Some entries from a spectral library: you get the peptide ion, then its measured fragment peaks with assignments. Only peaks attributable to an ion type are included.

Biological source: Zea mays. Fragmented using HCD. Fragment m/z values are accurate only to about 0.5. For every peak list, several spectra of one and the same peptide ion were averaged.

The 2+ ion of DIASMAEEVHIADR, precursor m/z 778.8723
157.13:6% [y1-18];
175.13:31% [y1];
201.18:100% [a2];
229.17:56% [b2];
272.24:12% [a3 or y2-18];
282.19:5% [b3-18];
290.18:10% [y2];
300.22:36% [b3];
361.26:24% [y3];
369.14:22% [b4-18];
387.19:18% [b4];
388.20:6% [b4+i];
474.36:18% [y4];
500.28:9% [b5-18];
518.33:4% [b5];
520.49:11% [y9^2];
571.40:5% [b6-18];
589.45:5% [b6];
611.45:43% [y5];
612.39:19% [y5+i];
629.63:18% [y11^2];
665.09:21% [y12^2];
710.51:28% [y6];
711.49:12% [y6+i];
839.55:26% [y7];
840.57:17% [y7+i];
847.42:5% [b8];
950.60:5% [y8-18];
968.57:44% [y8];
969.55:23% [y8+i];
1021.51:4% [y9-18];
1039.65:71% [y9];
1040.62:36% [y9+i];
1083.54:7% [b10];
1084.59:5% [b10+i];
1170.64:28% [y10];
1171.62:18% [y10+i];
1257.73:30% [y11];
1258.72:25% [y11+i];
1328.71:16% [y12]
Conf.: 0.99

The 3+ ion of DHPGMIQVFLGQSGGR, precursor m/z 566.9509
157.20:2% [y1-18];
175.14:8% [y1];
225.22:3% [a2];
235.19:3% [b2-18];
253.17:12% [b2];
272.22:15% [y3-17];
289.20:7% [y3];
358.24:3% [y4-18];
376.25:16% [y4];
377.19:3% [y4+i];
390.39:11% [b7^2];
407.25:4% [b4];
486.32:3% [y5-18];
504.36:12% [y5];
505.36:3% [y5+i];
538.28:25% [b5];
539.29:7% [b5+i];
543.39:3% [y6-18];
544.33:12% [y6-17];
545.39:5% [y6-17+i];
561.38:100% [y6];
562.37:24% [y6+i];
651.38:23% [b6];
652.40:7% [b6+i];
674.47:54% [y7];
779.42:47% [b7];
780.40:19% [b7+i];
821.53:38% [y8];
822.54:14% [y8+i];
878.47:39% [b8];
879.49:16% [b8+i];
920.58:13% [y9];
921.57:6% [y9+i];
1025.58:15% [b9];
1026.57:8% [b9+i]
Conf.: 0.99

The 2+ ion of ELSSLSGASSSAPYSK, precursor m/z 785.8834
129.08:32% [y1-18];
136.16:28% [immonium Y];
147.06:19% [y1];
215.10:48% [a2];
225.01:19% [b2-18];
234.09:25% [y2];
243.12:21% [b2];
312.08:22% [b3-18];
330.19:9% [b3];
397.16:10% [y3];
399.11:29% [b4-18];
417.20:10% [b4];
476.18:9% [y4-18];
494.23:100% [y4];
495.24:36% [y4+i];
512.18:18% [b5-18 or y11-18^2];
547.26:8% [y5-18];
548.26:11% [y5-17];
565.26:20% [y5];
566.21:8% [y5+i];
634.23:7% [y6-18];
652.30:16% [y6];
656.26:8% [b7-18];
739.31:15% [y7];
826.36:27% [y8];
827.30:13% [y8+i];
954.33:34% [y10];
1041.43:64% [y11];
1042.42:38% [y11+i];
1154.53:8% [y12];
1241.53:8% [y13];
1242.57:8% [y13+i];
1328.58:13% [y14];
1329.67:8% [y14+i]
Conf.: 0.99

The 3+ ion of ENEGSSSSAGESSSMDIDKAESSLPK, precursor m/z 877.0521
129.11:36% [y1-18];
147.12:35% [y1];
226.10:48% [y2-18 or b2-18];
244.12:100% [y2 or b2];
345.10:20% [a3];
355.09:19% [b3-18];
357.19:17% [y3];
373.11:12% [b3];
412.15:20% [b4-18];
444.31:15% [y4];
499.17:24% [b5-18];
517.17:26% [b5];
531.19:14% [y5];
660.28:13% [y6];
713.35:14% [y7-18];
754.45:14% [y14^2];
797.92:17% [y15^2];
859.42:49% [y8];
862.50:13% [y16^2];
891.01:52% [y17^2];
926.63:28% [y18^2];
1013.54:24% [y20^2];
1057.02:43% [y21^2];
1100.59:28% [y22^2];
1129.13:35% [y23^2];
1193.46:16% [b24^2 or y24^2];
1202.54:15% [y11]
Conf.: 0.99